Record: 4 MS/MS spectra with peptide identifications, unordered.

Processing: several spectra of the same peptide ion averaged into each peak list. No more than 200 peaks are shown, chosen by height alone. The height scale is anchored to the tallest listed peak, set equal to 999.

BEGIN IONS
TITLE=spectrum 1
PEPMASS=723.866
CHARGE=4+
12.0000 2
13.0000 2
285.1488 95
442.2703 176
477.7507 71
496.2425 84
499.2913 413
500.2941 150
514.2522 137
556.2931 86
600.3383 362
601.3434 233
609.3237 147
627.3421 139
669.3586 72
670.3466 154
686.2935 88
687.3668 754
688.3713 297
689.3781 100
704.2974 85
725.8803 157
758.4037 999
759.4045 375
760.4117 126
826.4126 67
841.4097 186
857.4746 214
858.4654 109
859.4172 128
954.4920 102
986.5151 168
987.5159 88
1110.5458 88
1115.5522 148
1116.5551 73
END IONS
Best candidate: AAAAAGTIMTLSSWATSSVEEVASTGPGIR
Est. probability: 0.90
Matched intensity: 68%
Order not fixed by the main ion series: A5-T7, M9-T10, L11-V19, V22-A23, P27-R30
Peak labels:
b4	285.1488
y4	442.2703
b7-H2O	496.2425
y5	499.2913
y5 13C	500.2941
b7	514.2522
y6	600.3383
y6 13C	601.3434
b8-H2O	609.3237
b8	627.3421
y7-H2O	669.3586
y7-NH3	670.3466
y7	687.3668
y7 13C	688.3713
y7 13C2	689.3781
b10-H2O	841.4097
y9	857.4746
y9 13C	858.4654
b10	859.4172
b11-H2O	954.4920
y10	986.5151
y10 13C	987.5159
y11	1115.5522
y11 13C	1116.5551

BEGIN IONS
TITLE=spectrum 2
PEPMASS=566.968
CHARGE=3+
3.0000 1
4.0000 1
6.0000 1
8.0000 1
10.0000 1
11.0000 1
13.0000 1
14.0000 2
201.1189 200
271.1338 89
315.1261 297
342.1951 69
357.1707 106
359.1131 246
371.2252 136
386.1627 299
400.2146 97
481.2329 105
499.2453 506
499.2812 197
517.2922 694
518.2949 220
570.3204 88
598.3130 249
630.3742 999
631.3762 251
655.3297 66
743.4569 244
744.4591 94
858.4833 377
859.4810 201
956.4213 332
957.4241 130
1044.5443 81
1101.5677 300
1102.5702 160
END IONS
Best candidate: AAGADIVGGEDLIEQIK
Est. probability: 0.99
Matched intensity: 96%
Order not fixed by the main ion series: A1-A4, G9-E10, E14-K17
Peak labels:
b4	271.1338
internal AGAD	315.1261
internal DLI	342.1951
internal GADI	357.1707
internal GGED	359.1131
y3-NH3	371.2252
b5	386.1627
b6-H2O	481.2329
b6	499.2453
y4-H2O	499.2812
y4	517.2922
y4 13C	518.2949
a7	570.3204
b7	598.3130
y5	630.3742
y5 13C	631.3762
b8	655.3297
y6	743.4569
y6 13C	744.4591
y7	858.4833
y7 13C	859.4810
b11	956.4213
b11 13C	957.4241
y9	1044.5443
y10	1101.5677
y10 13C	1102.5702

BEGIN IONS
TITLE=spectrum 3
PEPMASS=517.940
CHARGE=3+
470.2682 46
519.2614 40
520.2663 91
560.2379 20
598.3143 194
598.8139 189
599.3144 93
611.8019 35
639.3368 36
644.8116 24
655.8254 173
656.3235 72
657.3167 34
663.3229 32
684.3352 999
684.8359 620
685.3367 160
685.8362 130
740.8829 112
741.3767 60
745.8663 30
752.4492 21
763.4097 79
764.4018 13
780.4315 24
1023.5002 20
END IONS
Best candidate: ALGDGVC(+57.02)VPGRPTPR
Est. probability: 0.99
Matched intensity: 91%
Order not fixed by the main ion series: G5-V6, C7-V8, P9-R11, P12-R15
Peak labels:
y4	470.2682
y9++	520.2663
y11++	598.3143
y11++ 13C	598.8139
y11++ 13C2	599.3144
y12++	655.8254
y12++ 13C	656.3235
y13++	684.3352
y13++ 13C	684.8359
y13++ 13C2	685.3367
y13++ 13C3	685.8362
y14++	740.8829
y14++ 13C	741.3767
y7-NH3	763.4097
y7-NH3 13C	764.4018
y7	780.4315

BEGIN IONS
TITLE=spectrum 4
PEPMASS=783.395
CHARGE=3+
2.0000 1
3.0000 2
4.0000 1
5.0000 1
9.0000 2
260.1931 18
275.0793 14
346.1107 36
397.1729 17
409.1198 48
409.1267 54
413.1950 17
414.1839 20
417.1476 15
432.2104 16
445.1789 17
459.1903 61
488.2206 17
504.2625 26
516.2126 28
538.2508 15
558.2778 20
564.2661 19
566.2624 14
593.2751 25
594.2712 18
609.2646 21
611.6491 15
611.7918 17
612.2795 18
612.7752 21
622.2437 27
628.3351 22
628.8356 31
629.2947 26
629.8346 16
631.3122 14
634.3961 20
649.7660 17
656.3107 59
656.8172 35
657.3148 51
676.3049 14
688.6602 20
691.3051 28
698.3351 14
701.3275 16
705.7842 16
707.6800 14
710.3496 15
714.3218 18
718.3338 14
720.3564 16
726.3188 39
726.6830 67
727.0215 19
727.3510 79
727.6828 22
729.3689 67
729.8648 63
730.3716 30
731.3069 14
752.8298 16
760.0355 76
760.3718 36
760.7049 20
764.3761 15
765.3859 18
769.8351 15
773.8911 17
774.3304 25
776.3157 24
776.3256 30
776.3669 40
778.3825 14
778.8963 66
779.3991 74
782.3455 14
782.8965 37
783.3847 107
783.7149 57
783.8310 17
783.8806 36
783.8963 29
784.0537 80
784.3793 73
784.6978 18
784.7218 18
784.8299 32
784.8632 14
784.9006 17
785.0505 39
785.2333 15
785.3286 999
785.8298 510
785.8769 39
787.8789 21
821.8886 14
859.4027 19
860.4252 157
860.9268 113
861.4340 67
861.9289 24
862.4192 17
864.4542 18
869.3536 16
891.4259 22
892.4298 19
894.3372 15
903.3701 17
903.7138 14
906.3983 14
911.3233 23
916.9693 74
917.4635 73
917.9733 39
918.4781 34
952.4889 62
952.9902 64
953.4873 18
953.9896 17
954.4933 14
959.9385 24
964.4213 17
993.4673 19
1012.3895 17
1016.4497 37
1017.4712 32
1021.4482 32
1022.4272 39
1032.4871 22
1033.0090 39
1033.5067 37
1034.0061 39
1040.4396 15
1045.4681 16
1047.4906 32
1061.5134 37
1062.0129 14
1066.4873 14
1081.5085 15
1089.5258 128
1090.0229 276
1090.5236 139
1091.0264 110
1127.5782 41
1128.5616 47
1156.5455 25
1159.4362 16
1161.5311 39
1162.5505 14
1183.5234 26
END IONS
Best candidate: AVGGC(+57.02)AIYVSDKPGSHDFNLLK
Est. probability: 0.99
Matched intensity: 35%
Order not fixed by the main ion series: A1-V2, S10-D11, P13-D17, F18-L20, L21-K22
Peak labels:
y2	260.1931
b5	445.1789
a6	488.2206
b6	516.2126
y11++	628.3351
y11++ 13C	628.8356
b7	629.2947
y5	634.3961
y19+++	707.6800
y13-H2O++	720.3564
y20+++	726.6830
y20+++ 13C	727.0215
y13++	729.3689
y13++ 13C	729.8648
y13++ 13C2	730.3716
y14++	778.8963
y14++ 13C	779.3991
p+++	783.3847
p+++ 13C	783.7149
y15++	860.4252
y15++ 13C	860.9268
y15++ 13C2	861.4340
y15++ 13C3	861.9289
b9	891.4259
b9 13C	892.4298
y16++	916.9693
y16++ 13C	917.4635
y16++ 13C2	917.9733
y16++ 13C3	918.4781
y17++	952.4889
y17++ 13C	952.9902
y17++ 13C2	953.4873
y17++ 13C3	953.9896
y18++	1032.4871
y20++	1089.5258
y20++ 13C	1090.0229
y20++ 13C2	1090.5236
y20++ 13C3	1091.0264
y10	1127.5782

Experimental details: Material from Zea mays was analysed. Fragmented by CID.